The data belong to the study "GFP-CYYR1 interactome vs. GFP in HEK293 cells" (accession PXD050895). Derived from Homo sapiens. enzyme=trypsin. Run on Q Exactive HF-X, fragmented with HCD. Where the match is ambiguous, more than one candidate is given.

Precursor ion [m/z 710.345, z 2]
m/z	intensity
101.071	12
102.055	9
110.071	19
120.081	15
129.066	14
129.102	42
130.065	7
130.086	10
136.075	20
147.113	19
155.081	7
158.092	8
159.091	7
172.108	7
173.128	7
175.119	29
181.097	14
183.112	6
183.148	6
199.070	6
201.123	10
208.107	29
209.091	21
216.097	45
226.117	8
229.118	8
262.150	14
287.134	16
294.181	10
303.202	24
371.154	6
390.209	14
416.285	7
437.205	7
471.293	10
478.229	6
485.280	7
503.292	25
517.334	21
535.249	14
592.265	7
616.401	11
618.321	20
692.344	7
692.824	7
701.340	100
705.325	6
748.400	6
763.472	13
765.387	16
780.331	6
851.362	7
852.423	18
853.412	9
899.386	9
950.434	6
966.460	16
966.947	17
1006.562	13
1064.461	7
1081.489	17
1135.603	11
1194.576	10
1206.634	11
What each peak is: 101.071 -> a(1), 120.081 -> immonium F, 158.092 -> y(1)-NH3, 175.119 -> y(1), 201.123 -> internal ID-CO, 208.107 -> b(2)-H2O, 209.091 -> b(2)-NH3, 216.097 -> internal QS, 226.117 -> b(2), 229.118 -> internal ID, 262.150 -> y(2), 390.209 -> y(3), 437.205 -> b(4)-NH3, 485.280 -> y(4)-H2O, 503.292 -> y(4), 618.321 -> y(5), 701.340 -> precursor-H2O^2, 765.387 -> y(6), 852.423 -> y(7), 899.386 -> b(8)-H2O, 966.460 -> y(8), 1064.461 -> y(9)-NH3, 1081.489 -> y(9), 1194.576 -> y(10)
Best hit: QPIDNSFDIQSR (prob. 0.99)
Formula: C60H94N18O22 | Monoisotopic mass: 1418.6790 Da | Backbone bonds with an ion: 10 of 11 | Protein match: Mitogen-activated protein kinase kinase kinase 4 (MAP3K4, Q9Y6R4) | Taxon: Homo sapiens | Precursor neutral mass: 1418.675 Da